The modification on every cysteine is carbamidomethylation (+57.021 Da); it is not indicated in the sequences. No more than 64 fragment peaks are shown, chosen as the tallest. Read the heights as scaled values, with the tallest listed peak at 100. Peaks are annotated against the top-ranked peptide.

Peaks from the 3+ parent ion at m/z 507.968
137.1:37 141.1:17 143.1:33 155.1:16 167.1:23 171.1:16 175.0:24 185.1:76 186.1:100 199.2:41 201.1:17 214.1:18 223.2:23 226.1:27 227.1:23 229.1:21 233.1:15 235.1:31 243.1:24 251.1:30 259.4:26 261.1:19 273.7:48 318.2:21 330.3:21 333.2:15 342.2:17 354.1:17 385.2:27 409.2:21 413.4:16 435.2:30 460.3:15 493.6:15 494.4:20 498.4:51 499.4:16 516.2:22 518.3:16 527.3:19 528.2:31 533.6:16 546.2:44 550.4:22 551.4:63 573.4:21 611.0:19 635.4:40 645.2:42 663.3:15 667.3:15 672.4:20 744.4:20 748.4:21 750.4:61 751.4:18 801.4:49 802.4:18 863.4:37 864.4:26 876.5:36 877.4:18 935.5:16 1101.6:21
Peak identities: 185.1 is y_1 +R[Label:13C(6)15N(4)], 385.2 is y_3 +LS, 498.4 is y_4 +L, 635.4 is y_5 +H, 318.2 is y_5^2+, 748.4 is y_6 +L, 876.5 is y_7 +Q, 1101.6 is y_9 +PQ, 551.4 is y_9^2+, 171.1 is b_2 +GL, 518.3 is b_5 +LHP, 167.1 is y_1-H2O, 611.0 is y_10-H2O^2+, 143.1 is a_2, 499.4 is y_4 isotope, 877.4 is y_7 isotope
Shortlist:
- GLLHPQQLHLLSR[Label:13C(6)15N(4)]: 99%
PTMs: a heavy SILAC label on R13
Molecular formula: C62[13C]6H114N18[15N]4O17
Theoretical neutral mass: 1520.8815 Da
Matched intensity: 28%
Bond coverage: 9 of 12
Taxon: Homo sapiens
Precursor neutral mass: 1520.882 Da
Residues whose order the peaks leave open: G1-L2, L3-H4, L11-S12

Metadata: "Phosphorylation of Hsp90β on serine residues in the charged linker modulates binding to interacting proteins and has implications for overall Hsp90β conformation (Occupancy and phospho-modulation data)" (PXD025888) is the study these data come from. Species: Homo sapiens. The instrument used was Orbitrap Fusion. Fragments were measured at unit resolution, so match them within 0.5 m/z.